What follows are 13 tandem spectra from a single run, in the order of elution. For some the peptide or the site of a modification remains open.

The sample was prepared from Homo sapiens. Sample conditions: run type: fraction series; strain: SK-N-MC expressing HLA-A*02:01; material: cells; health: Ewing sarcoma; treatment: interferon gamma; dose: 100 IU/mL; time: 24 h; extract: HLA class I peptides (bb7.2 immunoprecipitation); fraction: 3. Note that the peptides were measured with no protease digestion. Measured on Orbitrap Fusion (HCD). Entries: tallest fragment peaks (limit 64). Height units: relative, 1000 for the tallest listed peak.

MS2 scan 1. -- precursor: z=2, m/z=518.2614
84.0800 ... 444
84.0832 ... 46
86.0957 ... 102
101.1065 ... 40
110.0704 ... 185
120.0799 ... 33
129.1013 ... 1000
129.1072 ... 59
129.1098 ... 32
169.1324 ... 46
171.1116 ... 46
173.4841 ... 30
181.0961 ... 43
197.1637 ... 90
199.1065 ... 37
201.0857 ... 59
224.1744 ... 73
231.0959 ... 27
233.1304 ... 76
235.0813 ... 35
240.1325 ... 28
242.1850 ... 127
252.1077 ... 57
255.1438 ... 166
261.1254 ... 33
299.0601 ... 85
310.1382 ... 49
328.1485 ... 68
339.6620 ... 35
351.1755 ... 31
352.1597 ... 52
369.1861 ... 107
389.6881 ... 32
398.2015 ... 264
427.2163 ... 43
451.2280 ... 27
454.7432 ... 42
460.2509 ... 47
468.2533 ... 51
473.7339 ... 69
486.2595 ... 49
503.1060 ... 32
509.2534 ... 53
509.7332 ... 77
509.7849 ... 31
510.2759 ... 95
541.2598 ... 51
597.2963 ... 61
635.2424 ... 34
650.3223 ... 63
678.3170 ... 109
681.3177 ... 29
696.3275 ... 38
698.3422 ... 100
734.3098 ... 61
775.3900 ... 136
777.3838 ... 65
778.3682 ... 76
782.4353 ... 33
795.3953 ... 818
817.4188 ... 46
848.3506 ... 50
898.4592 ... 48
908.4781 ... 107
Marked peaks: nothing assigned
Peptide matches: no reliable match
Several fragments fit a peptide of similar m/z: KLPTEVNHV (2+, m/z 518.79): b2 242.1850, y2 255.1438, y3 369.1861, y4 468.2533, y5 597.2963, y6 698.3422, b7 782.4353, y7 795.3953, y8 908.4781

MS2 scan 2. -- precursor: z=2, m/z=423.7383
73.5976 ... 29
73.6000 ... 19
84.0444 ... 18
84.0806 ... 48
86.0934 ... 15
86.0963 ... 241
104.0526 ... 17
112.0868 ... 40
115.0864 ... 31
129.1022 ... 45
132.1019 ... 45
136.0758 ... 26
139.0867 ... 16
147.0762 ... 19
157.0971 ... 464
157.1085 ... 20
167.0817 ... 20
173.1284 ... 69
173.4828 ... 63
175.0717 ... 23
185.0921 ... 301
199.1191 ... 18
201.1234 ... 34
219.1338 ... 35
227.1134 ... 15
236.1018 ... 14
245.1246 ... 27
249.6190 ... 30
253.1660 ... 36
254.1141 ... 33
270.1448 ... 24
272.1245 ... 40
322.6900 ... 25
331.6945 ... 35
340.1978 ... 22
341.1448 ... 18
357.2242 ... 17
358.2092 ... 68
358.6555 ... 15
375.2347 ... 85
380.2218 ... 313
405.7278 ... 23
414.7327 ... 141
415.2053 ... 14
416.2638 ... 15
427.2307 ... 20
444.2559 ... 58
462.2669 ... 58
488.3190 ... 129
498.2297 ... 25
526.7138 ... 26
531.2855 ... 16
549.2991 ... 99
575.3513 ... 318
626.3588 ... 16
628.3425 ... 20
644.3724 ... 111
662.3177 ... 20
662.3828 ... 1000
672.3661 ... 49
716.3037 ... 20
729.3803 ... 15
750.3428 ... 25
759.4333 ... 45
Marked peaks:
imm(L/I) 86.0963
imm(R-NH3) 112.0868
y1 132.1019
int SS-CO 147.0762
a2 157.0971
b2-H2O 167.0817
int SS 175.0717
b2 185.0921
y2-H2O 201.1234
y2 219.1338
b3-H2O 254.1141
b3 272.1245
y6-H2O²⁺ 322.6900
y6²⁺ 331.6945
b4-H2O 341.1448
y3-H2O 357.2242
y3-NH3 358.2092
y3 375.2347
y7²⁺ 380.2218
parent-H2O²⁺ 414.7327
int SSIR 444.2559
y4 488.3190
y5 575.3513
b6 628.3425
y6-H2O 644.3724
y6 662.3828
y7 759.4333
Peptide matches:
- SPSSIRSL, 98%
Monoisotopic mass: 845.4607 Da
Residues the ladder does not order: none

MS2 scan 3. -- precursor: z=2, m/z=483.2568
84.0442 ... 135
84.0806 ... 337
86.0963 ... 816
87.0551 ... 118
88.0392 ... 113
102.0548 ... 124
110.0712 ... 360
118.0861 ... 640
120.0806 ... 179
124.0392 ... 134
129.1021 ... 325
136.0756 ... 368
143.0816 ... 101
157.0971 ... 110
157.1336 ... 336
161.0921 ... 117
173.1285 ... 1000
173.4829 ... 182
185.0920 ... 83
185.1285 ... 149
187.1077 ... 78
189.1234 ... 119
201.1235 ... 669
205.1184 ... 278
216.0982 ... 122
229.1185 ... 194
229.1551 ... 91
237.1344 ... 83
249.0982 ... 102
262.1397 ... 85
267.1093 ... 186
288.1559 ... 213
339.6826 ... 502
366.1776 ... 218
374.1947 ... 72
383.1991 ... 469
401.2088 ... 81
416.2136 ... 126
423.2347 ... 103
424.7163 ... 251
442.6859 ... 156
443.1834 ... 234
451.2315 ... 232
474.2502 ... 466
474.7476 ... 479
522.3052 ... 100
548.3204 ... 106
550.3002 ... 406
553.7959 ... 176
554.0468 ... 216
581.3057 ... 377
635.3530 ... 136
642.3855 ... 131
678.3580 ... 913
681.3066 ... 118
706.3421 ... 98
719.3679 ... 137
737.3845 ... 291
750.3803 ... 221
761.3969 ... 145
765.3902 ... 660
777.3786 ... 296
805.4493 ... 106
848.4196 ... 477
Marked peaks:
imm(L/I) 86.0963
y1 118.0861
imm(Y) 136.0756
int SP-CO 157.0971
a2 173.1285
int SP 185.0920
b2 201.1235
b3 288.1559
y6²⁺ 339.6826
y7-H2O²⁺ 374.1947
y7²⁺ 383.1991
b8²⁺ 424.7163
parent-H2O²⁺ 474.2502
parent-NH3²⁺ 474.7476
y5 581.3057
y6 678.3580
y7 765.3902
b8 848.4196
Peptide matches:
- SLSPGSRYV, 80%

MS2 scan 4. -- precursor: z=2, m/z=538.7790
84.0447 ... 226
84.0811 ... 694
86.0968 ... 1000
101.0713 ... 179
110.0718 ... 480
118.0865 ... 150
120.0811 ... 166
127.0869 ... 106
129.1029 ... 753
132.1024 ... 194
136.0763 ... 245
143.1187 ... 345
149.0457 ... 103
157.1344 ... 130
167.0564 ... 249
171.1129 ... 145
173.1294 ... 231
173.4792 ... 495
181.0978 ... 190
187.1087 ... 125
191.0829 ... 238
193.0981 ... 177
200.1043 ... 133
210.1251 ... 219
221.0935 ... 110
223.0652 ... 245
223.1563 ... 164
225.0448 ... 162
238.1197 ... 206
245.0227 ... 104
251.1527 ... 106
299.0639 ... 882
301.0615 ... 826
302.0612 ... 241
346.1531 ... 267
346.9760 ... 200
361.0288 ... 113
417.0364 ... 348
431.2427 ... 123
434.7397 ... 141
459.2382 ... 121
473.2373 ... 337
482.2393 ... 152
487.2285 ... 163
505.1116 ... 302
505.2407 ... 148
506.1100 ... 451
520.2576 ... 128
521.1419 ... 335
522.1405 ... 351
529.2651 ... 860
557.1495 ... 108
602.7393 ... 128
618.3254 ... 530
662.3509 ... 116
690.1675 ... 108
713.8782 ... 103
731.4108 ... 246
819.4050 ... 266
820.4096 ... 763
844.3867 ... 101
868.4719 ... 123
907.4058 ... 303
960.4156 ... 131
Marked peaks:
a1 84.0447
imm(L/I) 86.0968
imm(Q) 101.0713
imm(H) 110.0718
y1 132.1024
a2 181.0978
b2-H2O 191.0829
b3 346.1531
a4 431.2427
y7²⁺ 434.7397
b4 459.2382
b8²⁺ 473.2373
int SRQD 487.2285
y5 618.3254
y6 731.4108
y7 868.4719
Peptide matches:
- [Gln->pyro-Glu]-QPHLSRQDL, 75%

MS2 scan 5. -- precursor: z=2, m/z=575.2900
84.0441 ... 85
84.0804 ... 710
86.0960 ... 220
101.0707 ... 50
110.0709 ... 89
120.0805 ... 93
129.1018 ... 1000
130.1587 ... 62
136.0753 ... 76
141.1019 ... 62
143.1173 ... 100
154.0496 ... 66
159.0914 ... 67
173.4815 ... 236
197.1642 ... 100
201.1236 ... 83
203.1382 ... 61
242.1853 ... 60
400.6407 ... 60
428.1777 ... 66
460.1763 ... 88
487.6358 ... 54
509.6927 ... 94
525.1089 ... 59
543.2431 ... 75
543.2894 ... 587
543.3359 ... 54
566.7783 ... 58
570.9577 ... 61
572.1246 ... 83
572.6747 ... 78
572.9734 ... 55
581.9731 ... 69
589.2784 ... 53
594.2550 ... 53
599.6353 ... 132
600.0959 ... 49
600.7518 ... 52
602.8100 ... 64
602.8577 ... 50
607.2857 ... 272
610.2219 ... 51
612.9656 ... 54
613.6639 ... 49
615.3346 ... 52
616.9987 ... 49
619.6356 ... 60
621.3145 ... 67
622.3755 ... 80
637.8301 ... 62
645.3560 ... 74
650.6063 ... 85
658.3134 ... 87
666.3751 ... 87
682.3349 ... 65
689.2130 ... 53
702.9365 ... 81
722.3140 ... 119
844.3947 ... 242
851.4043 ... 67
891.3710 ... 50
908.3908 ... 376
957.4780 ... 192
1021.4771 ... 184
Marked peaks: nothing assigned
Peptide matches: no peptide assigned
Several fragments fit a peptide of similar m/z: KLWDIRDGM[Oxidation] (2+, m/z 575.29): b2 242.1853, b4 543.2894, y5 607.2857, y6 722.3140, y7 908.3908, y8 1021.4771

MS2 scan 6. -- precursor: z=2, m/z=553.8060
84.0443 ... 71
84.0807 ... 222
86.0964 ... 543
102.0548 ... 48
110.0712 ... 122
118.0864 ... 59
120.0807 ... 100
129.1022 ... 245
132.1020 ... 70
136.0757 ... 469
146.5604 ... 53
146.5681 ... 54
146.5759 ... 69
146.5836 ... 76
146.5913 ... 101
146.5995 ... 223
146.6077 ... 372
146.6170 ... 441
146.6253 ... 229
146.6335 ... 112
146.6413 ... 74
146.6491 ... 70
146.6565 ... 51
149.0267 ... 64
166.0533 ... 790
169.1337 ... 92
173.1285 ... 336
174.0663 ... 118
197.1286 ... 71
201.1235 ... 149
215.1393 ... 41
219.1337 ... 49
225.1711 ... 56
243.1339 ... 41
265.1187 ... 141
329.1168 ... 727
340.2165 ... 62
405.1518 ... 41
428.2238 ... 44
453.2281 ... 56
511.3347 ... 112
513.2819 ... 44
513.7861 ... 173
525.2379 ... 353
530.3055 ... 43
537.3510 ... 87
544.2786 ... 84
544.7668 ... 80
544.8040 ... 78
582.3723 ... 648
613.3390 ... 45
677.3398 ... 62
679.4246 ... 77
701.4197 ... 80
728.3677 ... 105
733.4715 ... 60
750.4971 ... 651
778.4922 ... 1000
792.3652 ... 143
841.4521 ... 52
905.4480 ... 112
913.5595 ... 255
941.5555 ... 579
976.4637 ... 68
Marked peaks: nothing assigned
Peptide matches: unassigned

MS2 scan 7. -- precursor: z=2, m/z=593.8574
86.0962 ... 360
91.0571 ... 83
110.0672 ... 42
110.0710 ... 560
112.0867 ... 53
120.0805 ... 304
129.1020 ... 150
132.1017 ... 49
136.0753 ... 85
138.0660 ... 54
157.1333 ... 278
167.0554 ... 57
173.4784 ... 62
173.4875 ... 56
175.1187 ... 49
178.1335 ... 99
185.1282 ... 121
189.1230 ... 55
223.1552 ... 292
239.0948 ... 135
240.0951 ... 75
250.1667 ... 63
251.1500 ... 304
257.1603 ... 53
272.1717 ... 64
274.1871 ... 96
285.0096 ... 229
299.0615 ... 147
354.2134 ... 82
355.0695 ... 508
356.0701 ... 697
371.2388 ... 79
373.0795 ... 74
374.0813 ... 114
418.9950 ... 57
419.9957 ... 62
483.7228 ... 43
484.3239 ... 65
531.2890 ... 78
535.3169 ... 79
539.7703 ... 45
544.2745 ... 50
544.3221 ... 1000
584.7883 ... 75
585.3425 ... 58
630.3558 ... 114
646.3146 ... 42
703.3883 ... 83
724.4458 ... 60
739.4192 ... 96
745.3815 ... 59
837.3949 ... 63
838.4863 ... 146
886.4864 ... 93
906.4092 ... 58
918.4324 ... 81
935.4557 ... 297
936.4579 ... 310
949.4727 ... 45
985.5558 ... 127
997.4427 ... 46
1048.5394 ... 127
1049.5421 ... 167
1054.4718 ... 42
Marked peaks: nothing assigned
Peptide matches: unassigned

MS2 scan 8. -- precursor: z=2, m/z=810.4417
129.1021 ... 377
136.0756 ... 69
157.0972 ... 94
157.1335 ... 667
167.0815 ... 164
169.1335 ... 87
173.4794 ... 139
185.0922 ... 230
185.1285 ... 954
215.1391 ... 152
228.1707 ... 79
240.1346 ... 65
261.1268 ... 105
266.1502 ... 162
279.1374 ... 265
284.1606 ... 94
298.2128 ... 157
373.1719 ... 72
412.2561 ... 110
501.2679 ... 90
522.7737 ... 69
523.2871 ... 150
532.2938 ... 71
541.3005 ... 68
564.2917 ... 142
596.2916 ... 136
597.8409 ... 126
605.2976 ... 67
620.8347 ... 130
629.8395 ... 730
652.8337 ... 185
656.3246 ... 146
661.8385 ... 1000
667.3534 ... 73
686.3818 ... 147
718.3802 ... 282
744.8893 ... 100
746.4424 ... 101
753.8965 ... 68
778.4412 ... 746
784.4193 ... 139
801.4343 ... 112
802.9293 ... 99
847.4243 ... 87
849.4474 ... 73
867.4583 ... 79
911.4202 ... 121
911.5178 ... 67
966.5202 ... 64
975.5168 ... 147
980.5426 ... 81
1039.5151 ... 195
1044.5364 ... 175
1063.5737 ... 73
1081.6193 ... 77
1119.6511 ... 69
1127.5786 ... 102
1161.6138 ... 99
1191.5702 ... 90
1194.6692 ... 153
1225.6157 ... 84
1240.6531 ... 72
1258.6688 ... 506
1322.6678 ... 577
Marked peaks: nothing assigned
Peptide matches: unassigned

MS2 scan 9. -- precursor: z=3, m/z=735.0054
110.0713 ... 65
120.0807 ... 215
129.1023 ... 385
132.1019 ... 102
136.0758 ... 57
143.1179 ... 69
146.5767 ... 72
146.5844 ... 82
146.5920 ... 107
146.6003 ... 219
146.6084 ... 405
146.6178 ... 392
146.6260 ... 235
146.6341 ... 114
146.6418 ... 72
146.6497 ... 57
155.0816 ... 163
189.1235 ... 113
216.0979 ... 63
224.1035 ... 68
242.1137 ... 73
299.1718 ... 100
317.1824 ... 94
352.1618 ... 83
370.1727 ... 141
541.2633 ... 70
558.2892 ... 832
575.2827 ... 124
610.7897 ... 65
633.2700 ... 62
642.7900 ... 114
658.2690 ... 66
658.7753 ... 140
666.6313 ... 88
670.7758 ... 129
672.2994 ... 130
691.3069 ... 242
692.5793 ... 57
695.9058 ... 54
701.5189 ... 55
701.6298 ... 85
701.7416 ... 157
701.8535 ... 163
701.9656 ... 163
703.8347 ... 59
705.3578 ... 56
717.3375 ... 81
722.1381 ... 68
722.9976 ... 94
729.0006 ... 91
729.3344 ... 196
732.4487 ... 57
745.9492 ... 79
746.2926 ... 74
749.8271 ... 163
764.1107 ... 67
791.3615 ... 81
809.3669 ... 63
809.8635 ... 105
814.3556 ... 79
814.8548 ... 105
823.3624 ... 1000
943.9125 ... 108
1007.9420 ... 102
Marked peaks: nothing assigned
Peptide matches: none found

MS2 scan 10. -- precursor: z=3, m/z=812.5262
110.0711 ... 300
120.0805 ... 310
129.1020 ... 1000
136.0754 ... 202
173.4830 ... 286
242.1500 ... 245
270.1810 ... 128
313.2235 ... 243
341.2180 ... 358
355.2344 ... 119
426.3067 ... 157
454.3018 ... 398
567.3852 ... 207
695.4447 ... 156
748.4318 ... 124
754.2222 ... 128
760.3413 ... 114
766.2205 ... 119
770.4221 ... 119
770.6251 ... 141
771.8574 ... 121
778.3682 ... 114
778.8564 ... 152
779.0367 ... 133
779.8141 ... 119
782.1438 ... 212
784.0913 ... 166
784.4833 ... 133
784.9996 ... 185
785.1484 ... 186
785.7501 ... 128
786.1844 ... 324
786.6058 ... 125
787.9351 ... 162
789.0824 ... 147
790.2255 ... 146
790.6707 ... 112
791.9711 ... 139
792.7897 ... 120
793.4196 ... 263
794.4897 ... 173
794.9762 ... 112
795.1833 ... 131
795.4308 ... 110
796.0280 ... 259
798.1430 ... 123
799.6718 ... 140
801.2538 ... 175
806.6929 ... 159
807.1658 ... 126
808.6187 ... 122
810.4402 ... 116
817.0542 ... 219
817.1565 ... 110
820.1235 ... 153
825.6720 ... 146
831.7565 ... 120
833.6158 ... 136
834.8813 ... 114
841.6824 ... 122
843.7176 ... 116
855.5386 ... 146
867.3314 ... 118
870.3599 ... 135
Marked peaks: nothing assigned
Peptide matches: no peptide assigned

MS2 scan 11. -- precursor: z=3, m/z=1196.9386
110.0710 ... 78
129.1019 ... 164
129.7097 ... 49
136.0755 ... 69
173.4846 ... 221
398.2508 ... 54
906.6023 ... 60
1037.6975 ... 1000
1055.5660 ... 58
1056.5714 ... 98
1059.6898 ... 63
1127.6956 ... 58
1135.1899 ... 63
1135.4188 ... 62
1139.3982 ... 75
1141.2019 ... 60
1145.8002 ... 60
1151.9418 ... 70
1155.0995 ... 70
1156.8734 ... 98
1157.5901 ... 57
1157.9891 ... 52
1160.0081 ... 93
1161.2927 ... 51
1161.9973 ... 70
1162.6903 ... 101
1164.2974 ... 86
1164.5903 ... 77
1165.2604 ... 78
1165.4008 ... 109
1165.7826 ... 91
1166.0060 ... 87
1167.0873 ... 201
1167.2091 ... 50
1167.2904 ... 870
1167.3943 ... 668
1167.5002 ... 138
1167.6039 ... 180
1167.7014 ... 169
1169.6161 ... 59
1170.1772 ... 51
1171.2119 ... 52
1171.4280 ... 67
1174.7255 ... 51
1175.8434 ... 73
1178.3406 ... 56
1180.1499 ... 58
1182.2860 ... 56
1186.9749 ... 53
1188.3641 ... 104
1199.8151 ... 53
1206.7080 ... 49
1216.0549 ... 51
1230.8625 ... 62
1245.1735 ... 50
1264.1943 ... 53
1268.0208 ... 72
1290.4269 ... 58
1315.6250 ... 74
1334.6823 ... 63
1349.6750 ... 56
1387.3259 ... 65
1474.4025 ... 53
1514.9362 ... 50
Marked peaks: nothing assigned
Peptide matches: no confident match

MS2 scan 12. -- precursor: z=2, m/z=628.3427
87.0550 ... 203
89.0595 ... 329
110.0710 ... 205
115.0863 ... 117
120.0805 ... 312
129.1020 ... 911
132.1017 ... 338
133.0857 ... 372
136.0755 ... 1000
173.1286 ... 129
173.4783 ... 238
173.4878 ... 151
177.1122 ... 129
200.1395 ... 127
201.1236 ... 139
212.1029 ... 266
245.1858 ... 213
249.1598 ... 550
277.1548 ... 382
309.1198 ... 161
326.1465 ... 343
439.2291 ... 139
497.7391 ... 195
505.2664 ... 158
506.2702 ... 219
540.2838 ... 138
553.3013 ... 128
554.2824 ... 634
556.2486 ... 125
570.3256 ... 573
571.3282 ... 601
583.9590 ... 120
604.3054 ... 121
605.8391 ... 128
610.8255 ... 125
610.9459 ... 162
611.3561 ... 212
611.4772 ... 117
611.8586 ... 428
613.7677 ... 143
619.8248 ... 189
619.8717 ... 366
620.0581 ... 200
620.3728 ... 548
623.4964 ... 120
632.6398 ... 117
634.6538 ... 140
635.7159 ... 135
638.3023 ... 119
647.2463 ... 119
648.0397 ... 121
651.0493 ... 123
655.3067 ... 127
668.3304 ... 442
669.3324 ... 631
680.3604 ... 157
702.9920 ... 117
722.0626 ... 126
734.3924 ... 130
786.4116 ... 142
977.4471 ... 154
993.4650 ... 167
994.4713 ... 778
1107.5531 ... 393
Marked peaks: nothing assigned
Peptide matches: no reliable match

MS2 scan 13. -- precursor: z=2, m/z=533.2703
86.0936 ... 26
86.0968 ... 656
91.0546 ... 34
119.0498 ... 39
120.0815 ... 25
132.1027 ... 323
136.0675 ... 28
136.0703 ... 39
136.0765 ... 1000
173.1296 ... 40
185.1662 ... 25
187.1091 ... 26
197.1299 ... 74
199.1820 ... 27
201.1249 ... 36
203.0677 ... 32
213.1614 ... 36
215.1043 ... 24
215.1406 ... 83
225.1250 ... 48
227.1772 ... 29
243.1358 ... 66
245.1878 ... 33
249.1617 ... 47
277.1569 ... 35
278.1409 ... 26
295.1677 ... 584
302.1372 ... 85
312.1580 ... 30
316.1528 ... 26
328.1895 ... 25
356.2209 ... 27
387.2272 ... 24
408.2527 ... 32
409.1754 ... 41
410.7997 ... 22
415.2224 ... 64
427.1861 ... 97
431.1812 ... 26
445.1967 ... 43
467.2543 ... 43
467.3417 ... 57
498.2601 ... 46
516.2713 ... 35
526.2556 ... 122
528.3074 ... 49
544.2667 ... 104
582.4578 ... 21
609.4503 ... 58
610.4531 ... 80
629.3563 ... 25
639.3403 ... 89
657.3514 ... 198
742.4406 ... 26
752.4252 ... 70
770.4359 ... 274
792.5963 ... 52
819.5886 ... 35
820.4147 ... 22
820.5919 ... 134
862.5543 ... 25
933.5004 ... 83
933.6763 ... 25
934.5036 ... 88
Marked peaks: nothing assigned
Peptide matches: no peptide assigned